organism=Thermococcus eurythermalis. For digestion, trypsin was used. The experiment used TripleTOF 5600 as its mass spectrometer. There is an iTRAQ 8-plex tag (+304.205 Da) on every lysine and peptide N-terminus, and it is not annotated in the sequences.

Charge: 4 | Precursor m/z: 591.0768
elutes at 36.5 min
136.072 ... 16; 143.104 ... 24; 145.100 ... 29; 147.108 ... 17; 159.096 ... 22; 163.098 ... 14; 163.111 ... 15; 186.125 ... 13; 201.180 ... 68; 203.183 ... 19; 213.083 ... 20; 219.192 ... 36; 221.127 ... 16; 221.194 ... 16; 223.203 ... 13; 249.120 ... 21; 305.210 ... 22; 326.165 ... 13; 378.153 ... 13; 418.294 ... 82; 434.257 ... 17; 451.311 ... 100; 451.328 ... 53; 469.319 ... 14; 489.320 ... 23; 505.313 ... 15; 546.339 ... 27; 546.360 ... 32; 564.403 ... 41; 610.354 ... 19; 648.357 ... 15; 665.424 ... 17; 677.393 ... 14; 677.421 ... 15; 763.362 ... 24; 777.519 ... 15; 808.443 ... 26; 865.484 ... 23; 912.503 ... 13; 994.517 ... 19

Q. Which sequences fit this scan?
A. LAGFDGETFENVNVIK
Confidence: confident, 99%

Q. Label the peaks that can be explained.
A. y1 = 451.311, b1 = 418.294, y2 = 564.403, b3 = 546.360, b5 = 808.443, b6 = 865.484, b7 = 994.517, y4 = 777.519

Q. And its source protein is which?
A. KaiC-like domain-containing protein (TEU_02810, A0A097QS97), residues 65 to 80.

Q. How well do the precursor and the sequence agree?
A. Theoretical m/z 591.0782; mass error -2.4 ppm.